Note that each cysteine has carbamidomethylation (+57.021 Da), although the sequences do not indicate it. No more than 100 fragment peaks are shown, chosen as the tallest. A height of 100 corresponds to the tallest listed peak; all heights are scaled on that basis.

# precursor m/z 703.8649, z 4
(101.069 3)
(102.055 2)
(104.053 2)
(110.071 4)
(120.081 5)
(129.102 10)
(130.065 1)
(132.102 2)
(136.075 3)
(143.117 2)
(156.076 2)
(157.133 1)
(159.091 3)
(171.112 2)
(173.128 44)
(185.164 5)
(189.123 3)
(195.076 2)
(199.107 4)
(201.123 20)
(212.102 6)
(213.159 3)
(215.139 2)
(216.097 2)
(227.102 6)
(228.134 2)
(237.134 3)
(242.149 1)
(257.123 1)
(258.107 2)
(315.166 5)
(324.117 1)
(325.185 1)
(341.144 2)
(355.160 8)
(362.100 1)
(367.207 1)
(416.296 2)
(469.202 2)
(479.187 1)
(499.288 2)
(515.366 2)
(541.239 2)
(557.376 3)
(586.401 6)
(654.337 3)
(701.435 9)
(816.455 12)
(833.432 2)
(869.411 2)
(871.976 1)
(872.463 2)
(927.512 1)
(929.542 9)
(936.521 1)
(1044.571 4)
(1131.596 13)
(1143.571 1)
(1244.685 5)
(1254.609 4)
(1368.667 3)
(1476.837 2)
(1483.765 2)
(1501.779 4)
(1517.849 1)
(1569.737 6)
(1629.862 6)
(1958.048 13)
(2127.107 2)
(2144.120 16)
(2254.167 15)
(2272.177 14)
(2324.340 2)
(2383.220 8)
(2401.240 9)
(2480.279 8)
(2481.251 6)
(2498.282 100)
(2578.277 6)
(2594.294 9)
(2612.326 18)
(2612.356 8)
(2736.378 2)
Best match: SLNPEQWSQLKEQISDIDDAVRKL, near certain, 99%
Modifications: none; Molecular formula: C122H198N34O42; Calculated mass: 2811.4403 Da; Intensity explained: 81%; Backbone bonds with an ion: 19 of 23; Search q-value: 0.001; Protein: Activated RNA polymerase II transcriptional coactivator p15 (SUB1, P53999); Location: 104-127
Annotated peaks: imm E 102.055, y1 132.102, int. AV-CO 143.117, imm W 159.091, int. AV 171.112, a2 173.128, int. PE-CO 199.107, b2 201.123, int. NP 212.102, int. SQ 216.097, int. PE 227.102, int. LN 228.134, int. QL 242.149, int. EQ 258.107, b3 315.166, int. LNP 325.185, int. NPE 341.144, int. PEQ 355.160, y3 416.296, int. NPEQ 469.202, int. QLKE 499.288, y4 515.366, int. PEQW 541.239, y5 586.401, y6 701.435, y7 816.455, y21+++ 833.432, y15++ 871.976, y16-NH3++ 927.512, y8 929.542, y9 1044.571, y10 1131.596, y11 1244.685, y13-H2O 1483.765, y13 1501.779, y14 1629.862, y17 1958.048, y18-NH3 2127.107, y18 2144.120, y19-H2O 2254.167, y19 2272.177, y20-H2O 2383.220, y20 2401.240, y21-H2O 2480.279, y21-NH3 2481.251, y21 2498.282, y22-H2O 2594.294, y22 2612.326

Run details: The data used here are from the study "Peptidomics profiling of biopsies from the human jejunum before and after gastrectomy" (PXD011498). The sample originates from Homo sapiens. The experiment did not involve protease digestion of the sample. MS instrument: Q Exactive.